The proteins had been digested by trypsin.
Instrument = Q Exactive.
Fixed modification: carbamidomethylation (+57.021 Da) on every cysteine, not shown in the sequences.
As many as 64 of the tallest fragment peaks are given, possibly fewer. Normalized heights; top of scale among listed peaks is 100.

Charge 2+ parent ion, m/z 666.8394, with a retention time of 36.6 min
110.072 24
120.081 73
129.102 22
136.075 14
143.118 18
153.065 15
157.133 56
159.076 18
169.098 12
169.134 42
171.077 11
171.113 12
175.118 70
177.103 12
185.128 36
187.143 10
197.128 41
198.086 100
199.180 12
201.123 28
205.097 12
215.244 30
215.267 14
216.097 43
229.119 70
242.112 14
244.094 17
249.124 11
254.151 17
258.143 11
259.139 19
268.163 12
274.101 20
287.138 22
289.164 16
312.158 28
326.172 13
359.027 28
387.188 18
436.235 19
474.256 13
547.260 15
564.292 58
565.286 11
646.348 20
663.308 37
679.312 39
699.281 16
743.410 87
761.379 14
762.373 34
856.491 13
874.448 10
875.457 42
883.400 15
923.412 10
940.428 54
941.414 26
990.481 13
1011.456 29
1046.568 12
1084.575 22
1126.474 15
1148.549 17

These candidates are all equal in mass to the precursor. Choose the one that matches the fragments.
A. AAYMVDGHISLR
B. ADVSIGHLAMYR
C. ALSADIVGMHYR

(C)

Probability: 99%
Fragment ions:
110.072	imm H
136.075	imm Y
157.133	a2
175.118	y1
185.128	b2
254.151	b3-H2O
274.101	int. SAD
387.188	int. LSAD
663.308	y5
762.373	y6
875.457	y7
990.481	y8
1148.549	y10
Looks chimeric with: GSAAPVDSNADAGGFDQFNR (3+), giving b3 216.097, b4 287.138, y2 289.164, y4 564.292, y5 679.312, y7 883.400, y8 940.428